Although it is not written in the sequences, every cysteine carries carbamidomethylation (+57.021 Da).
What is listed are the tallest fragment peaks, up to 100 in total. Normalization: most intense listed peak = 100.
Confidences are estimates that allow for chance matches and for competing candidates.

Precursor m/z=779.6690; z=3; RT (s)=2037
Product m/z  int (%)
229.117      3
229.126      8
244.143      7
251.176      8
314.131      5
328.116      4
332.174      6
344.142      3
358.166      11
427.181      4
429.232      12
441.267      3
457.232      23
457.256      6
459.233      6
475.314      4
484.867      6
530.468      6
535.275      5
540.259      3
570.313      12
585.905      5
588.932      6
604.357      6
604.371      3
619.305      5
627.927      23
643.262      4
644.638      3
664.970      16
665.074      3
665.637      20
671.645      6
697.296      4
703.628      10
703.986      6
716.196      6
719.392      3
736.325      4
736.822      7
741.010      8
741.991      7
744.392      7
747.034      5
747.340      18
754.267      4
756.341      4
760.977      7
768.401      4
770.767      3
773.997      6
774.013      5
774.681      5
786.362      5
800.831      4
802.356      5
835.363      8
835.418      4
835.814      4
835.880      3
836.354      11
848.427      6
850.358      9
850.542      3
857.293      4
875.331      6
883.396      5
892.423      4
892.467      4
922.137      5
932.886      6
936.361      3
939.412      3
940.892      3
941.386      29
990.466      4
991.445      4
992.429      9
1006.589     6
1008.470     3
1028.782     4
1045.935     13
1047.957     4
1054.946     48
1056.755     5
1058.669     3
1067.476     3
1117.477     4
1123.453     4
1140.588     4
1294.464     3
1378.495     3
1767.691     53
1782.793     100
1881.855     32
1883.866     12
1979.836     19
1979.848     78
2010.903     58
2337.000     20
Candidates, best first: {"DIEVLS(ph)EDTDYEEDEVTKK": 0.75, "DIEVLSEDTDY(ph)EEDEVTKK": 0.20, "DIEVLSEDT(ph)DYEEDEVTKK": 0.05}
Too few site-determining ions to place the modification firmly.
From protein: AT-rich interactive domain-containing protein 4B (ARID4B, Q4LE39) | Protein positions: 785-803
Peaks accounted for, taking the likeliest candidate: 1782.79: y15-H3PO4+; 2010.90: y17-H3PO4+; 1767.69: y14+; 1054.95: y17++; 1881.86: y16-H3PO4+; 457.23: b4+; 2337.00: prec+; 1979.84: y16+; 1045.94: y17-H2O++; 429.23: a4+; 570.31: b5+; 358.17: b3+; 703.63: y17+++; 835.36: y14-H3PO4++; 736.82: y12++ isotope; 875.33: y14-H2O++; 774.00: prec-NH3+++; 848.43: y7+; 883.40: b8-H3PO4+; 736.33: y12++; 800.83: y13++; 604.37: y5+; 229.12: b2+; 940.89: y15++; 719.39: y6+

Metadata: This sample is of Homo sapiens origin. Sample conditions: strain: HEK293T; material: cell lysate; extract: TiO2 phosphopeptide enrichment; genotype: GFP only (control). The protease here was trypsin.